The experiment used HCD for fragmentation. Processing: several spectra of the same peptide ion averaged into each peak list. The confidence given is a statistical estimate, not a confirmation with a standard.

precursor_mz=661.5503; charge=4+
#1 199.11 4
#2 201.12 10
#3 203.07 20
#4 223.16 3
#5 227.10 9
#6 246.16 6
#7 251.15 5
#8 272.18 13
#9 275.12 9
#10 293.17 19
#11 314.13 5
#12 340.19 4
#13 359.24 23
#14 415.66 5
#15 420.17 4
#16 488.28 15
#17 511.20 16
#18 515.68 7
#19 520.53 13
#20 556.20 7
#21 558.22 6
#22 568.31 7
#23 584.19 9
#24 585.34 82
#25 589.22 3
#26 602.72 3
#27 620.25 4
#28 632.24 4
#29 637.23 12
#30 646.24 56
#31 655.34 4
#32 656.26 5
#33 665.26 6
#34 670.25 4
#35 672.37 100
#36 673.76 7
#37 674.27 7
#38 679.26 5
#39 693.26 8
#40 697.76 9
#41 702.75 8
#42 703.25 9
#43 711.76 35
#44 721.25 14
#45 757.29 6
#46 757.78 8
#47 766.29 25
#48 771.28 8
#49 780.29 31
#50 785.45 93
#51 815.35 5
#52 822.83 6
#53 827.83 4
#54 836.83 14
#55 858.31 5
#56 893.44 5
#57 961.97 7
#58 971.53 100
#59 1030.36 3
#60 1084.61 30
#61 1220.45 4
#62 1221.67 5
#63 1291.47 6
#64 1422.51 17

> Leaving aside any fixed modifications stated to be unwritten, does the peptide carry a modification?
Nope.

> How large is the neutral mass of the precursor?
2642.172 Da [(m/z − 1.00728) × 4].

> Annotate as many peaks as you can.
{"246.16": "y2 +AR", "359.24": "y3 +I", "488.28": "y4 +E", "585.34": "y5 +P", "293.17": "y5++", "672.37": "y6 +S", "785.45": "y7 +L", "971.53": "y8 +W", "1084.61": "y9 +L", "1221.67": "y10 +H", "893.44": "y15++", "961.97": "y16++ +H", "203.07": "b2 +SD", "584.19": "b5 +EDH", "721.25": "b6 +H", "858.31": "b7 +H", "1030.36": "b9 +GD", "515.68": "b9++", "589.22": "b10++ +F", "1291.47": "b11 +N", "646.24": "b11++", "1422.51": "b12 +M", "711.76": "b12++", "780.29": "b13++ +H", "520.53": "b13+++", "836.83": "b14++ +L", "558.22": "b14+++", "620.25": "b15+++ +W", "568.31": "y5-NH3", "655.34": "y6-NH3", "637.23": "b11-H2O++", "702.75": "b12-H2O++", "771.28": "b13-H2O++", "827.83": "b14-H2O++", "556.20": "a5", "693.26": "a6", "199.11": "internal PE-CO", "201.12": "internal LS", "223.16": "internal HL-CO", "227.10": "internal PE", "251.15": "internal HL", "275.12": "internal HH", "314.13": "internal SPE", "340.19": "internal PEI", "703.25": "b12-H2O++ isotope"}

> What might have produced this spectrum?
SDEDHHHGDFNMHLWLSPEIAR (confident, 99%)

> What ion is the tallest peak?
The peak at m/z 672.37 belongs to y6, i.e. the last 6 residues (SPEIAR), charge 1+.

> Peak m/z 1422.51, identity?
m/z 1422.51 = b12; the first 12 residues (SDEDHHHGDFNM), charge 1+.

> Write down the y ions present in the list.
y2, y3, y4, y5, y6, y7, y8, y9, y10, y15 and y16.